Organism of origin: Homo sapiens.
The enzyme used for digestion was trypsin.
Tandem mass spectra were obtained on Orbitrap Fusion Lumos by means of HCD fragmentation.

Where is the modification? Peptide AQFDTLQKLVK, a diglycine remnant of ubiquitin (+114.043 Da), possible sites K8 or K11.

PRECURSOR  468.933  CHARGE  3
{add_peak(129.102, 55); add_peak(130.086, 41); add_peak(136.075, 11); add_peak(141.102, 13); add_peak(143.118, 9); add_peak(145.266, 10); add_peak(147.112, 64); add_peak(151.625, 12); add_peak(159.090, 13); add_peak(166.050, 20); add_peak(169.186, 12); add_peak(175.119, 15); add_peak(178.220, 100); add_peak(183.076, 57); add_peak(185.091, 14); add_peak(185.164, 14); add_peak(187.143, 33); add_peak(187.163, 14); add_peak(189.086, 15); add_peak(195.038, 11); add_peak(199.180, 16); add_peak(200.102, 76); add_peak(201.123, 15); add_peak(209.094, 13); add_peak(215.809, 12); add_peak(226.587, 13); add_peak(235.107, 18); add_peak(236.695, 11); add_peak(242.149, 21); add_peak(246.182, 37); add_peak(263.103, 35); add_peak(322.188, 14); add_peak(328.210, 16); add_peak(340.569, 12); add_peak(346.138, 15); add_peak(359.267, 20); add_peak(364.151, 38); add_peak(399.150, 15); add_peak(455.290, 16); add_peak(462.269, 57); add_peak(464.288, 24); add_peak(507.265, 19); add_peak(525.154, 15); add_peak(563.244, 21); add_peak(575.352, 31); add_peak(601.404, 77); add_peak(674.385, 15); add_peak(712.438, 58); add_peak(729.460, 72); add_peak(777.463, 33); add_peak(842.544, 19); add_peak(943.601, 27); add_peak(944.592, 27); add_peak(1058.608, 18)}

Placement on K8 fits y1 at 147.112, y2 at 246.182 and y3 at 359.267; placement on K11 does not. Position of the modification: K8. Written out: AQFDTLQK[GG]LVK.

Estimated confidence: 99%
Peaks accounted for:
  147.11 y1
  246.18 y2
  359.27 y3
  601.40 y4
  729.46 y5
  842.54 y6
  943.60 y7
  1058.61 y8
  200.10 b2
  563.24 b5
  129.10 y1-H2O
  130.09 y1-NH3
  712.44 y5-NH3
  183.08 b2-NH3
  235.11 int. FD-CO
  242.15 int. LQ
  263.10 int. FD
  346.14 int. FDT-H2O
  364.15 int. FDT